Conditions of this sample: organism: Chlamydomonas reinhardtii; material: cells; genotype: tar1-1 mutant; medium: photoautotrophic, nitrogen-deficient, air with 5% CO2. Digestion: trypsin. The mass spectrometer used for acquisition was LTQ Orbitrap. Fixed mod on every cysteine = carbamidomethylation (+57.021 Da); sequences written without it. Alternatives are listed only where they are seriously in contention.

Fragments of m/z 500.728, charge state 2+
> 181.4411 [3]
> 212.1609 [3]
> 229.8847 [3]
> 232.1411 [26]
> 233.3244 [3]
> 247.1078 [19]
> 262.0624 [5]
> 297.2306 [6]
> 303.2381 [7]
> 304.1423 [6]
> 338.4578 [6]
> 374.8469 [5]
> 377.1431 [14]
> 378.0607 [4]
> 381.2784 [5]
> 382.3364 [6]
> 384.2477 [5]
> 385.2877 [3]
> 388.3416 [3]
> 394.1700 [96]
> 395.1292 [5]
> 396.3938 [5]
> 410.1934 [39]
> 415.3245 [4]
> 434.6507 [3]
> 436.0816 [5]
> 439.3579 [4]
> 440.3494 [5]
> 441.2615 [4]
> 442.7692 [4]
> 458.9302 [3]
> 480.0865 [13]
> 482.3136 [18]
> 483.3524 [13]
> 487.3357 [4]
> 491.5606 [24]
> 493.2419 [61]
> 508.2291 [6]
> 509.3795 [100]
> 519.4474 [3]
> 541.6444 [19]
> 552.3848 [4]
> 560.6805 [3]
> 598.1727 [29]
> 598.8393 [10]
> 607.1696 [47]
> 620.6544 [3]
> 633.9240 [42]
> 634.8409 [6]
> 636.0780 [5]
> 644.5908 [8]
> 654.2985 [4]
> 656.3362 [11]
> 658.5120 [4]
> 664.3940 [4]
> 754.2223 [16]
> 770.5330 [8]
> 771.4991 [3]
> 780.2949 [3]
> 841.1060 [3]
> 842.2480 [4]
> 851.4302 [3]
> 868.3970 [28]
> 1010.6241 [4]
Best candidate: S(ph)LGGLVFNN 0.99
Calculated mass: 999.4427 Da
Matched intensity: 28%
Ion assignments:
m/z 247.1078: y2
m/z 377.1431: y3-NH3
m/z 394.1700: y3
m/z 395.1292: b4
m/z 493.2419: y4
m/z 508.2291: b5
m/z 868.3970: b8